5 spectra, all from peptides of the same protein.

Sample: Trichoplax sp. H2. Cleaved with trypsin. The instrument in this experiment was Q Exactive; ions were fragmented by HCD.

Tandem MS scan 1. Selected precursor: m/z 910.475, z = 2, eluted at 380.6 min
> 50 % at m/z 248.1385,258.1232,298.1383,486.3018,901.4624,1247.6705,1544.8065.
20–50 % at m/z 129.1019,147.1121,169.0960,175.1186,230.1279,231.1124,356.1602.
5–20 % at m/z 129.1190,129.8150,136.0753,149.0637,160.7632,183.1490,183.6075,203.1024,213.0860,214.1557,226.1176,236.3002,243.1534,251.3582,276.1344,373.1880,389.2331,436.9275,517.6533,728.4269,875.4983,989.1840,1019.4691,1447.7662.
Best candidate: QFPAEPFQFIEPTLR
Confidence: firm, 99%
Labelled peaks: {"175.1186": "y1+", "486.3018": "y4+", "728.4269": "y6+", "875.4983": "y7+", "1247.6705": "y10+", "1447.7662": "y12+", "1544.8065": "y13+", "276.1344": "b2+", "373.1880": "b3+", "258.1232": "b2-H2O+", "356.1602": "b3-NH3+", "248.1385": "a2+", "901.4624": "p-H2O++", "169.0960": "internal PA", "298.1383": "internal PAE"}

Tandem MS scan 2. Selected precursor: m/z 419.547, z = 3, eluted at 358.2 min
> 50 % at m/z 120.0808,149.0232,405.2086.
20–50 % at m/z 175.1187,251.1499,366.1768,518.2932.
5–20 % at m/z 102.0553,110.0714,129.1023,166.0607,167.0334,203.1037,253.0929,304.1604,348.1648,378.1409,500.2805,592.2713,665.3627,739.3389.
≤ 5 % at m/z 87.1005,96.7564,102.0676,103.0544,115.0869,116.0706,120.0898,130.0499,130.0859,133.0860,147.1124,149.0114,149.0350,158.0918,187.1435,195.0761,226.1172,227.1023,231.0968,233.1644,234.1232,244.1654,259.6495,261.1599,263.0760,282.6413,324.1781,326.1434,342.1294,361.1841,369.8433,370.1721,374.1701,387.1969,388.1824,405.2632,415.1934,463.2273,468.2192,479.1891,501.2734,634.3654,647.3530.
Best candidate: IHDPEFLTER
Confidence: firm, 99%
Labelled peaks: {"175.1187": "y1+", "304.1604": "y2+", "405.2086": "y3+", "518.2932": "y4+", "259.6495": "y4++", "665.3627": "y5+", "251.1499": "b2+", "366.1768": "b3+", "463.2273": "b4+", "592.2713": "b5+", "739.3389": "b6+", "370.1721": "b6++", "158.0918": "y1-NH3+", "387.1969": "y3-H2O+", "388.1824": "y3-NH3+", "500.2805": "y4-H2O+", "647.3530": "y5-H2O+", "324.1781": "y5-H2O++", "348.1648": "b3-H2O+", "203.1037": "internal TE-CO", "227.1023": "internal PE", "231.0968": "internal TE", "233.1644": "internal FL-CO", "253.0929": "internal HD", "261.1599": "internal FL", "342.1294": "internal DPE", "374.1701": "internal PEF", "479.1891": "internal HDPE", "102.0553": "imm. E", "110.0714": "imm. H", "120.0808": "imm. F"}

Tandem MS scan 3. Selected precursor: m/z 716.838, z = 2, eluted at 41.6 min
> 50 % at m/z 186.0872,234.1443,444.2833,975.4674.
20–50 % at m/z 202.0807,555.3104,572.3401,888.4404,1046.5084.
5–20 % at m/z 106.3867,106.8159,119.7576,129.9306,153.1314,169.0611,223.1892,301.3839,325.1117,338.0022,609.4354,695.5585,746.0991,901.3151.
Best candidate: ANNSASGSGDQPLSK
Confidence: firm, 99%
Labelled peaks: {"234.1443": "y2+", "444.2833": "y4+", "572.3401": "y5+", "888.4404": "y9+", "975.4674": "y10+", "1046.5084": "y11+", "186.0872": "b2+", "555.3104": "y5-NH3+", "169.0611": "b2-NH3+", "202.0807": "internal NS"}

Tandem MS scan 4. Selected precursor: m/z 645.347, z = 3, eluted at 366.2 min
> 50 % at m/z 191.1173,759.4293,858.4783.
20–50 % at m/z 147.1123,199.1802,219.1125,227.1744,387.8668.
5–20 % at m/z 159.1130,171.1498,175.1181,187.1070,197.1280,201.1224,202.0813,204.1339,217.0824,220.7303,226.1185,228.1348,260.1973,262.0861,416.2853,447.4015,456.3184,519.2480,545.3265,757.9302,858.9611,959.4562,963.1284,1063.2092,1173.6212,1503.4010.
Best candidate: FASNVNKESVVDVEGIVK
Confidence: firm, 99%
Labelled peaks: {"147.1123": "y1+", "416.2853": "y4+", "545.3265": "y5+", "759.4293": "y7+", "858.4783": "y8+", "1173.6212": "y11+", "757.9302": "y14++", "219.1125": "b2+", "519.2480": "b5+", "959.4562": "b9-H2O+", "191.1173": "a2+", "159.1130": "internal SV-CO", "187.1070": "internal SV", "202.0813": "internal SN", "217.0824": "internal ES"}

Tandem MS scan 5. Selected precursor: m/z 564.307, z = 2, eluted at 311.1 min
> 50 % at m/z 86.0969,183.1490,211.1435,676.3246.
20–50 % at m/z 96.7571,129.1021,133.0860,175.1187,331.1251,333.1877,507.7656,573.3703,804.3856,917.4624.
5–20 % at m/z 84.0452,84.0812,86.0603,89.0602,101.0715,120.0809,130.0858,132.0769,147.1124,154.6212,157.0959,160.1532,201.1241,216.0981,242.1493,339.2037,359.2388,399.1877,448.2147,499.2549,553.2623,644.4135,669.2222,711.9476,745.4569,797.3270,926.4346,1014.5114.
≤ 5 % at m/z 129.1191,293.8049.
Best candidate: LPLQIDDASR
Confidence: firm, 99%
Labelled peaks: {"175.1187": "y1+", "333.1877": "y3+", "448.2147": "y4+", "676.3246": "y6+", "804.3856": "y7+", "917.4624": "y8+", "1014.5114": "y9+", "507.7656": "y9++", "211.1435": "b2+", "499.2549": "y9-NH3++", "183.1490": "a2+", "242.1493": "internal LQ", "339.2037": "internal PLQ", "84.0452": "imm. Q-NH3", "86.0969": "imm. L/I", "101.0715": "imm. Q"}

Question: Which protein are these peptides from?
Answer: Aspartate--tRNA ligase, cytoplasmic (TRIADDRAFT_56497, B3RYB0, Trichoplax adhaerens).

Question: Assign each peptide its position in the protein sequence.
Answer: ANNSASGSGDQPLSK (7-21), FASNVNKESVVDVEGIVK (137-154), LPLQIDDASR (185-194), QFPAEPFQFIEPTLR (365-379), IHDPEFLTER (466-475).

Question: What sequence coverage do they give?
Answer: Coverage = 68/535 residues = 13%.